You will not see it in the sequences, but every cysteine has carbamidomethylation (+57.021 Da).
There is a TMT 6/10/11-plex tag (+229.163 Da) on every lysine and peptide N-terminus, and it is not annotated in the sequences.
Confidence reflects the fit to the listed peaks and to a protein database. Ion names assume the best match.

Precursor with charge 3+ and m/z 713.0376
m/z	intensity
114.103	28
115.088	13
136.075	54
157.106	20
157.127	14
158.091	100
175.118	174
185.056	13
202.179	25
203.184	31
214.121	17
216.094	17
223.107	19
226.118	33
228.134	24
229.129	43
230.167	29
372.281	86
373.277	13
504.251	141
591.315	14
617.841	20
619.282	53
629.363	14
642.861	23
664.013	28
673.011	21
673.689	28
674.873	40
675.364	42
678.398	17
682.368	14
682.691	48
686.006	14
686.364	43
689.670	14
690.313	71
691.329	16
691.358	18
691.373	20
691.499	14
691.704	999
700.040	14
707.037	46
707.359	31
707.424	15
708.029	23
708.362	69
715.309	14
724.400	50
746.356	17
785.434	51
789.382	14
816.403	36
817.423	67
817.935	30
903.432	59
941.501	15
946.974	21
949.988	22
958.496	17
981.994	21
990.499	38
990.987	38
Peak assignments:
imm(Y) 136.08
y1-H2O 157.11
y1-NH3 158.09
y1 175.12
y2-NH3 229.13
whole tag 230.17
y5 504.25
b8++ 617.84
y6 619.28
b3-NH3 629.36
b9++ 674.87
y7 690.31
precursor-CH4SO+++ 691.70
precursor-H2O+++ 707.04
precursor-NH3+++ 707.36
b10++ 724.40
y14++ 746.36
y8 789.38
b12++ 817.42
y9 903.43
b6-NH3 941.50
b16++ 981.99
Top hit: M(+15.99)IRPQSYLNVADNSGAR - 0.90
PTMs: oxidation on M1
Molecular formula: C87[13C]4H150N27[15N]O29S
Error: -1.8 ppm
Matched intensity: 66%
Bonds covered: 7 of 16
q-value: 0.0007
From protein: Large ribosomal subunit protein uL14c (rpl14, A0A0S2ICW7)
Protein positions: 1-17
Measured neutral mass: 2136.091 Da

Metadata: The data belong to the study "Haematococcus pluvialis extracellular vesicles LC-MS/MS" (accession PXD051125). Conditions of this sample: organism: Haematococcus pluvialis; material: extracellular vesicles from culture medium; treatment: high light (350 µmol/m2/s) and sodium acetate (45 mM) stress; extract: exosome protein extraction kit, tryptic peptides; method: TMT labelling, HPLC fractionation, LC-MS/MS. Digestion protease: trypsin.